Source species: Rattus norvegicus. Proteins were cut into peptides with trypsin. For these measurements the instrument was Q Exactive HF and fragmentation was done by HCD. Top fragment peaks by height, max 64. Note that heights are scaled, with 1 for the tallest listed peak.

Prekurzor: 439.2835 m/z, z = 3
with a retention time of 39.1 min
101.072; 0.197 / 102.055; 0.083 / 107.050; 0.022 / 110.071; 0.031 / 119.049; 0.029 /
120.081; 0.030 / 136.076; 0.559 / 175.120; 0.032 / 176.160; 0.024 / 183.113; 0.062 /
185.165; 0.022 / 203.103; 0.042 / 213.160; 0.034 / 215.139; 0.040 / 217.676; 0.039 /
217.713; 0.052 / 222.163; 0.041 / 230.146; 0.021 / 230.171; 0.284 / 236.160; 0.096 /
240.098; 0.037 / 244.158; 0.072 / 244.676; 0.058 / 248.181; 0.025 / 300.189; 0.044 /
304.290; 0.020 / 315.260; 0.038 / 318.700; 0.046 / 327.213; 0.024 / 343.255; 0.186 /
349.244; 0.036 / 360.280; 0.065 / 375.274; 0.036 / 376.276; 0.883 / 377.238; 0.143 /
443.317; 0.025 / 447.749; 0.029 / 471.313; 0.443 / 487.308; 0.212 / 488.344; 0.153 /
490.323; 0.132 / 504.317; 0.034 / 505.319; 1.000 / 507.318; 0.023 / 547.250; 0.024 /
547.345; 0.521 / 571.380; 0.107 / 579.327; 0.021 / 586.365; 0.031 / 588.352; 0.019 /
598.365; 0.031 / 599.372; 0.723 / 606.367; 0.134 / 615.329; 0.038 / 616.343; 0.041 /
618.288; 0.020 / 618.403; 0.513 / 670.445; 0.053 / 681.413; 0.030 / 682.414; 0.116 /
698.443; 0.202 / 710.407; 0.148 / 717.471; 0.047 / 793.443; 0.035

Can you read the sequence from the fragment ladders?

Precursor record: m/z 439.2835 | charge 3+ | neutral mass 1314.829 Da.

The y ladder begins at 19.018 (water plus a proton) and is read from the C-terminus:
y1 376.276: +357.258 = K(+229.16)
y2 505.319: +129.043 = E
y3 618.403: +113.084 = L/I
y4 717.471: +99.068 = V
Last y ion to whole peptide (MH+): 598.36 = an unread stretch

b series read N-terminus first; origin at a proton (1.007):
b1 343.255: +342.248 = L/I with the terminal +229.16
b2 471.313: +128.058 = Q
b3 599.372: +128.059 = Q
b4 698.443: +99.071 = V
Remainder from the last b ion to MH+ minus water: 599.38 = an unread stretch

The match is the peptide [TMT6plex]-LQQVLEK[TMT6plex]. Its calculated mass is 1314.828 Da. The ladders do not distinguish L from I.

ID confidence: 0.99
Peak annotations:
101.07 → imm Q
102.06 → imm E
185.17 → int. VL-CO
213.16 → int. VL
230.17 → tag ion
244.16 → y2-H2O++
315.26 → a1
343.26 → b1
376.28 → y1
443.32 → a2
471.31 → b2
487.31 → y2-H2O
505.32 → y2
571.38 → a3
599.37 → b3
618.40 → y3
670.45 → a4
681.41 → b4-NH3
698.44 → b4
717.47 → y4